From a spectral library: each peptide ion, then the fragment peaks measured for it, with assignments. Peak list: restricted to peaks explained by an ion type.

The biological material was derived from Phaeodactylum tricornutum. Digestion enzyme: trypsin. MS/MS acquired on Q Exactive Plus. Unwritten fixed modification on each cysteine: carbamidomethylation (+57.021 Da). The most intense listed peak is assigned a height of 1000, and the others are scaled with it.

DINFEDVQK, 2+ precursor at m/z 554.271
84.045(126) <imm. E-H2O>, 84.081(197) <imm. K-NH3>, 86.097(945) <imm. L/I>, 87.056(99) <imm. N>, 88.040(108) <a1>
101.071(100) <imm. Q>, 102.055(88) <imm. E>, 120.081(236) <imm. F>, 129.102(317) <y1-H2O>, 130.086(86) <y1-NH3>
147.113(147) <y1>, 201.123(1000) <a2>, 211.108(23) <b2-H2O>, 217.082(24) <int(ED-CO)>, 227.066(12) <int(ED-H2O)>
228.134(45) <int(IN)>, 229.118(114) <b2>, 234.123(62) <int(NF-CO)>, 245.075(22) <int(ED)>, 257.161(67) <y2-H2O>
258.144(103) <y2-NH3>, 262.118(58) <int(NF)>, 275.170(66) <y2>, 343.160(29) <b3>, 374.239(47) <y3>
391.162(20) <int(NFE)>, 392.146(31) <int(FED)>, 489.265(71) <y4>, 506.184(48) <int(NFED)>, 600.294(24) <y5-H2O>
618.308(57) <y5>, 765.377(87) <y6>, 862.394(51) <y7-NH3>, 879.416(120) <y7>
Certainty: 0.99